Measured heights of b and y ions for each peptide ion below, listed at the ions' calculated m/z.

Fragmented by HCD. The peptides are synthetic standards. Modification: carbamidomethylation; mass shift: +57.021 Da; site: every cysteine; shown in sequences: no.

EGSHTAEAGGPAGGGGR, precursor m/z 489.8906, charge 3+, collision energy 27
175.12 = 10 = y(1)
187.07 = 5 = b(2)
202.11 = 4 = y(5)^2+
232.14 = 4 = y(2)
237.62 = 3 = y(6)^2+
286.15 = 999 = y(7)^2+
289.16 = 34 = y(3)
314.66 = 174 = y(8)^2+
343.17 = 26 = y(9)^2+
346.18 = 192 = y(4)
356.65 = 11 = b(7)^2+
378.69 = 16 = y(10)^2+
392.17 = 31 = b(8)^2+
403.20 = 885 = y(5)
411.16 = 14 = b(4)
420.68 = 46 = b(9)^2+
449.19 = 88 = b(10)^2+
474.24 = 449 = y(6)
497.71 = 108 = b(11)^2+
512.21 = 30 = b(5)
533.23 = 26 = b(12)^2+
561.74 = 11 = b(13)^2+
571.29 = 302 = y(7)
583.25 = 41 = b(6)
628.32 = 59 = y(8)
685.34 = 83 = y(9)
712.29 = 90 = b(7)
756.37 = 20 = y(10)
783.33 = 85 = b(8)
840.35 = 102 = b(9)
897.37 = 576 = b(10)

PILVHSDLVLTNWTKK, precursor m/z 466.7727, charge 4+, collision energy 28
147.11 = 140 = y(1)
211.14 = 240 = b(2)
275.21 = 120 = y(2)
280.68 = 223 = b(5)^2+
281.67 = 140 = y(4)^2+
324.20 = 62 = b(6)^2+
324.23 = 103 = b(3)
338.69 = 124 = y(5)^2+
376.26 = 398 = y(3)
381.71 = 429 = b(7)^2+
389.22 = 203 = y(6)^2+
423.30 = 95 = b(4)
438.25 = 999 = b(8)^2+
445.76 = 177 = y(7)^2+
481.26 = 143 = y(12)^3+
487.79 = 631 = b(9)^2+
495.29 = 80 = y(8)^2+
514.29 = 105 = y(13)^3+
544.33 = 166 = b(10)^2+
551.83 = 76 = y(9)^2+
551.98 = 315 = y(14)^3+
560.36 = 41 = b(5)
562.33 = 496 = y(4)
573.33 = 47 = b(15)^3+
589.68 = 198 = y(15)^3+
594.85 = 61 = b(11)^2+
609.35 = 92 = y(10)^2+
652.86 = 244 = y(11)^2+
676.38 = 465 = y(5)
721.39 = 182 = y(12)^2+
762.41 = 141 = b(7)
770.93 = 77 = y(13)^2+
777.43 = 416 = y(6)
875.50 = 397 = b(8)
890.51 = 206 = y(7)
974.57 = 318 = b(9)
1087.65 = 32 = b(10)

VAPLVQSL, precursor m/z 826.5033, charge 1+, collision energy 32
132.10 = 165 = y(1)
171.11 = 80 = b(2)
219.13 = 70 = y(2)
268.17 = 649 = b(3)
347.19 = 403 = y(3)
381.25 = 999 = b(4)
446.26 = 154 = y(4)
480.32 = 416 = b(5)
559.34 = 27 = y(5)
608.38 = 98 = b(6)
656.40 = 970 = y(6)
695.41 = 32 = b(7)
727.43 = 52 = y(7)

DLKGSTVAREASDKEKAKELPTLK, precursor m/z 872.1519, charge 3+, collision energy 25
147.11 = 372 = y(1)
260.20 = 201 = y(2)
458.30 = 561 = y(4)
514.33 = 150 = y(9)^2+
571.38 = 266 = y(5)
642.90 = 999 = y(11)^2+
665.83 = 192 = b(13)^2+
700.41 = 254 = y(12)^2+
729.88 = 334 = b(14)^2+
779.45 = 147 = y(14)^2+
794.40 = 416 = b(15)^2+
828.52 = 330 = y(7)
858.45 = 766 = b(16)^2+
893.97 = 324 = b(17)^2+
899.56 = 401 = y(8)
958.02 = 254 = b(18)^2+
1022.54 = 279 = b(19)^2+
1027.65 = 220 = y(9)
1057.56 = 178 = b(10)
1079.08 = 508 = b(20)^2+
1129.62 = 760 = y(21)^2+
1178.13 = 220 = b(22)^2+

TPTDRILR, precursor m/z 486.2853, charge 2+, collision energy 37
175.12 = 999 = y(1)
199.11 = 110 = b(2)
279.20 = 439 = y(4)^2+
288.20 = 166 = y(2)
336.71 = 37 = y(5)^2+
387.24 = 49 = y(6)^2+
401.29 = 73 = y(3)
435.76 = 300 = y(7)^2+
571.28 = 63 = b(5)
684.37 = 73 = b(6)
797.45 = 168 = b(7)

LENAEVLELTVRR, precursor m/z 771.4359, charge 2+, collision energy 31
175.12 = 701 = y(1)
243.13 = 247 = b(2)
357.18 = 245 = b(3)
428.21 = 147 = b(4)
430.29 = 37 = y(3)
443.78 = 38 = y(7)^2+
493.31 = 345 = y(8)^2+
531.34 = 73 = y(4)
557.26 = 181 = b(5)
557.83 = 115 = y(9)^2+
593.35 = 96 = y(10)^2+
644.42 = 200 = y(5)
650.37 = 999 = y(11)^2+
656.33 = 140 = b(6)
714.89 = 188 = y(12)^2+
769.41 = 70 = b(7)
773.46 = 152 = y(6)
886.55 = 157 = y(7)
898.45 = 54 = b(8)
985.62 = 116 = y(8)
1011.54 = 35 = b(9)
1114.66 = 91 = y(9)
1185.69 = 35 = y(10)
1367.75 = 275 = b(12)

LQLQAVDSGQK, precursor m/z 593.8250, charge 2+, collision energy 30
147.11 = 308 = y(1)
242.15 = 999 = b(2)
355.23 = 151 = b(3)
419.22 = 221 = y(4)
473.25 = 175 = y(9)^2+
534.25 = 176 = y(5)
633.32 = 150 = y(6)
704.36 = 520 = y(7)
832.42 = 329 = y(8)
945.50 = 994 = y(9)

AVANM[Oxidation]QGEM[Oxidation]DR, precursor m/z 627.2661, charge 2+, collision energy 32
171.11 = 999 = b(2)
175.12 = 315 = y(1)
242.15 = 233 = b(3)
449.67 = 368 = y(7)^2+
506.69 = 190 = y(8)^2+
542.21 = 434 = y(9)^2+
566.22 = 278 = y(4)
623.25 = 977 = y(5)
751.30 = 726 = y(6)
898.34 = 325 = y(7)
1012.38 = 281 = y(8)
1083.42 = 591 = y(9)

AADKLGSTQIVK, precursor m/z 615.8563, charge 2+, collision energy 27
143.08 = 62 = b(2)
147.11 = 186 = y(1)
246.18 = 205 = y(2)
258.11 = 78 = b(3)
322.17 = 6 = b(7)^2+
359.27 = 54 = y(3)
386.20 = 206 = b(4)
436.73 = 72 = b(9)^2+
487.31 = 304 = y(9)^2+
493.27 = 62 = b(10)^2+
499.29 = 420 = b(5)
542.80 = 10 = b(11)^2+
544.82 = 315 = y(10)^2+
556.31 = 74 = b(6)
580.34 = 113 = y(11)^2+
588.37 = 49 = y(5)
643.34 = 27 = b(7)
675.40 = 113 = y(6)
732.43 = 999 = y(7)
744.39 = 12 = b(8)
845.51 = 682 = y(8)
872.45 = 161 = b(9)
973.60 = 54 = y(9)
985.53 = 185 = b(10)
1084.60 = 120 = b(11)
1088.63 = 59 = y(10)

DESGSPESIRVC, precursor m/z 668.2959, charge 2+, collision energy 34
179.05 = 272 = y(1)
245.08 = 844 = b(2)
278.12 = 72 = y(2)
332.11 = 175 = b(3)
389.13 = 102 = b(4)
430.72 = 653 = y(7)^2+
434.22 = 273 = y(3)
474.23 = 46 = y(8)^2+
476.16 = 92 = b(5)
546.26 = 3 = y(10)^2+
547.30 = 87 = y(4)
573.22 = 2 = b(6)
634.33 = 316 = y(5)
702.26 = 3 = b(7)
763.38 = 133 = y(6)
860.43 = 999 = y(7)
947.46 = 108 = y(8)
1004.48 = 161 = y(9)
1058.47 = 20 = b(10)
1091.52 = 153 = y(10)
1157.54 = 4 = b(11)